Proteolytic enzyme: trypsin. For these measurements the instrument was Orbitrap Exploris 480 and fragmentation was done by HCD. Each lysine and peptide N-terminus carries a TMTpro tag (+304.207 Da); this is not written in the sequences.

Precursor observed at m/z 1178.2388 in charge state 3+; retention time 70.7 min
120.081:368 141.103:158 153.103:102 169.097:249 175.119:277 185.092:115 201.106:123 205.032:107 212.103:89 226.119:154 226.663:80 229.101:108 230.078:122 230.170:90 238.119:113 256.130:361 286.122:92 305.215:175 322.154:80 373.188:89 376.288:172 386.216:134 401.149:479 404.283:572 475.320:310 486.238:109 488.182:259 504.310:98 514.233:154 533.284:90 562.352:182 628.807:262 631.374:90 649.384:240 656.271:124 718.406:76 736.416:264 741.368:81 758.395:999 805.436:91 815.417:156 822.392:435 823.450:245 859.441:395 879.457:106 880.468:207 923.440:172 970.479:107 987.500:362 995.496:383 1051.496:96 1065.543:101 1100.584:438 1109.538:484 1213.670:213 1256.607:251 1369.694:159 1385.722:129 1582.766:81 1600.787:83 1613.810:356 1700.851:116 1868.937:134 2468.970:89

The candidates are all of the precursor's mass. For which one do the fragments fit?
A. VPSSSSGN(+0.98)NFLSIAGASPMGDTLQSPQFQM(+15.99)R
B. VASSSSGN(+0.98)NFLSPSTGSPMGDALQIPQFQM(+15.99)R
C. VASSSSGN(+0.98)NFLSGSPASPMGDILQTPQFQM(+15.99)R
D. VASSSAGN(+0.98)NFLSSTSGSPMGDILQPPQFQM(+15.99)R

C
The matched b and y ions number 5 for A, 14 for B, 17 for C and 8 for D.

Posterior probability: 98%
Ion assignments: 120.081 -> imm(F); 141.103 -> internal-PA-CO; 169.097 -> internal-PA; 175.119 -> y1; 185.092 -> internal-SP; 201.106 -> internal-PM-CO; 226.119 -> internal-PQ; 229.101 -> internal-PM; 230.078 -> internal-N(+0.98)N; 238.119 -> internal-SPA-H2O; 256.130 -> internal-SPA; 286.122 -> internal-PMG; 305.215 -> cleaved tag; 322.154 -> y2; 373.188 -> internal-PQF; 376.288 -> a1; 386.216 -> y3-CH4SO; 401.149 -> internal-PMGD; 404.283 -> b1; 475.320 -> b2; 514.233 -> internal-PMGDI; 533.284 -> y4-CH4SO; 562.352 -> b3; 631.374 -> b4-H2O; 649.384 -> b4; 718.406 -> b5-H2O; 736.416 -> b5; 758.395 -> y6-CH4SO; 805.436 -> b6-H2O; 822.392 -> y6; 823.450 -> b6; 859.441 -> y7-CH4SO; 880.468 -> b7; 923.440 -> y7; 987.500 -> y8-CH4SO; 995.496 -> b8; 1051.496 -> y8; 1100.584 -> y9-CH4SO; 1109.538 -> b9; 1213.670 -> y10-CH4SO; 1256.607 -> b10; 1369.694 -> b11; 1385.722 -> y12-CH4SO; 1582.766 -> b14-H2O; 1600.787 -> b14; 1613.810 -> y14-CH4SO; 1700.851 -> y15-CH4SO; 1868.937 -> y17-CH4SO